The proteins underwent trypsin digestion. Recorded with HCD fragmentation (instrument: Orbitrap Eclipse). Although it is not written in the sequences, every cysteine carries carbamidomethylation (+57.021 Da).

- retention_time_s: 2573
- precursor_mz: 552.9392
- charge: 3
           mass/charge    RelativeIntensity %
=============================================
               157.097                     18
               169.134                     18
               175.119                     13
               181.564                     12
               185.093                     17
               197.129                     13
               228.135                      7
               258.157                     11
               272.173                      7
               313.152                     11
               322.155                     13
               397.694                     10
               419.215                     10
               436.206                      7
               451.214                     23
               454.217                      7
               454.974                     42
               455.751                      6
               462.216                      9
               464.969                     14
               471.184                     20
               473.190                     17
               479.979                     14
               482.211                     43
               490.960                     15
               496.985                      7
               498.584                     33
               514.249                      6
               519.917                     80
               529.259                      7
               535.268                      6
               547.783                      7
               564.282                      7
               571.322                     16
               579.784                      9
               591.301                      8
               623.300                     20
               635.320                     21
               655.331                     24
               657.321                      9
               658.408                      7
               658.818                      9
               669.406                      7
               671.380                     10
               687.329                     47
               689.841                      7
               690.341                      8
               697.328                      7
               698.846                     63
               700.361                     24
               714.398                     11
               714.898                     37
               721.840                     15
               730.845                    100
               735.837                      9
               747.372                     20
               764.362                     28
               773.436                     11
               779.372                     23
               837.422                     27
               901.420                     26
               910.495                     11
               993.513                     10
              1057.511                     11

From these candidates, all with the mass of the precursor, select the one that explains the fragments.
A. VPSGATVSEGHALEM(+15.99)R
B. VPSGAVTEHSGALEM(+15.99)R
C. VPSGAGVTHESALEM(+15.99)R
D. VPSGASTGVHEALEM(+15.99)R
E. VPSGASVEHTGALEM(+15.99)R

D fits best. b and y ions matched to peaks: 10 for A, 10 for B, 10 for C, 17 for D and 11 for E.

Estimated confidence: 99%
Annotated peaks: 169.134 -> a2, 175.119 -> y1, 197.129 -> b2, 258.157 -> y2-64, 313.152 -> int(PSGA), 322.155 -> y2, 419.215 -> y7-64(2+), 451.214 -> y7(2+), 519.917 -> y15(3+), 529.259 -> y9(2+), 547.783 -> y10-64(2+), 564.282 -> y4, 571.322 -> y5-64, 579.784 -> y10(2+), 591.301 -> y11-64(2+), 623.300 -> y11(2+), 635.320 -> y5, 655.331 -> y13-64(2+), 657.321 -> b8, 658.818 -> y12(2+), 687.329 -> y13(2+), 698.846 -> y14-64(2+), 700.361 -> y6-64, 721.840 -> y14-18(2+), 730.845 -> y14(2+), 747.372 -> y15-64(2+), 764.362 -> y6, 779.372 -> y15(2+), 837.422 -> y7-64, 901.420 -> y7, 993.513 -> y9-64, 1057.511 -> y9